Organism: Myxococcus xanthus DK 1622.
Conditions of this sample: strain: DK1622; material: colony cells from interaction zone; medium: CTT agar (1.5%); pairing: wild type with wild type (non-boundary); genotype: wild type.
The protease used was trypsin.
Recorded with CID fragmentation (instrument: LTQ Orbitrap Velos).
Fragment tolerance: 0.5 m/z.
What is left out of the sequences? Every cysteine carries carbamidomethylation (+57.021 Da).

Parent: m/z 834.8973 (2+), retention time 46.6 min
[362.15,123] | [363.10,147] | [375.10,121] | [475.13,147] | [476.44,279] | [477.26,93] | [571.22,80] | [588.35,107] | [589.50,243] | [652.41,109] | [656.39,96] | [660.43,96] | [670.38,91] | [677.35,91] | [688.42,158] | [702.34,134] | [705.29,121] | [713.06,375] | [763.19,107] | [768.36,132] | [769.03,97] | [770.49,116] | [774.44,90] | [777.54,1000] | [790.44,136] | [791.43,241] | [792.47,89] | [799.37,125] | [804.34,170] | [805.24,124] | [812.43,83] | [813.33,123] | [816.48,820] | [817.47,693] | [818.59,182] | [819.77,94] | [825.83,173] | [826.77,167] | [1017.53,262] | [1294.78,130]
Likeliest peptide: DEHNRPETSVESLR (probable, 90%)
Elemental formula: C67H109N23O27 | Calculated monoisotopic mass: 1667.7863 Da | Intensity explained: 32% | Bond coverage: 5 of 13 | Source protein: Beta-ketothiolase (bktB, Q1D003)
Peak annotations: y13++ = 777.54, y12++ = 713.06, y9 = 1017.53, y7 = 791.43, precursor-H2O++ = 825.83, y3 = 375.10, b5 = 652.41, y7-NH3 = 774.44, y7 13C = 792.47